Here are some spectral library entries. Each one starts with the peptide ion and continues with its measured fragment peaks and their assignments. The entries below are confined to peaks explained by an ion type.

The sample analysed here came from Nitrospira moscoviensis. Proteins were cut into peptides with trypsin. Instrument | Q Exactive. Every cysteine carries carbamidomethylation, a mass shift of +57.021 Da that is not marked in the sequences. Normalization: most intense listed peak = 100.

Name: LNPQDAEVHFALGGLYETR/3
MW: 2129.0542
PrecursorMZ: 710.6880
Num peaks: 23
157.133 28 internal AL-CO
171.111 22 internal LG
175.118 79 y1
185.128 35 internal AL
200.138 24 a2
211.106 46 b2-NH3
226.118 53 internal PQ
228.132 45 b2
237.134 20 internal VH
276.166 55 y2
316.112 28 internal DAE
341.145 43 internal PQD
541.225 29 internal PQDAE
632.322 36 y11++
640.291 27 internal PQDAEV
738.373 27 y6
795.398 100 y7
839.413 36 y15++
908.482 61 y8
951.955 26 y17++
979.510 99 y9
1126.583 72 y10
1263.642 53 y11
Conf.: 0.99

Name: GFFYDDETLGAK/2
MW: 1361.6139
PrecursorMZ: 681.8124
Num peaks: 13
120.080 100 imm(F)
129.101 9 y1-H2O
136.075 24 imm(Y)
147.112 7 y1
177.101 36 a2
205.096 16 b2
218.149 4 y2
275.170 11 y3
388.253 7 y4
489.302 6 y5
733.367 6 y7
848.397 17 y8
1011.453 11 y9
Conf.: 0.99

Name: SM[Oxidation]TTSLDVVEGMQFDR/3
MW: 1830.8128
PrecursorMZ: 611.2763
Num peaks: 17
158.091 10 y1-NH3
175.118 61 y1
235.073 17 b2
273.118 10 y2-NH3
290.143 16 y2
317.126 13 internal GMQ
336.120 10 b3
419.158 13 b4-H2O
437.214 26 y3
565.269 27 y4
734.300 14 b7-H2O
752.308 29 b7
753.329 100 y6
833.367 13 b8-H2O
864.359 17 y7-H2O
882.370 76 y7
981.437 21 y8
Conf.: 0.99

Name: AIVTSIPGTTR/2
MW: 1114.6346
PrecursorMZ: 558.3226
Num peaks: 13
86.097 91 imm(L/I)
157.133 82 a2
173.127 10 internal VT-CO
175.118 12 y1
185.127 82 b2
201.122 11 internal VT
284.197 11 b3
454.262 8 b5-H2O
514.256 13 y5-NH3
531.285 100 y5
731.395 30 y7
832.447 62 y8
931.507 26 y9
Conf.: 0.99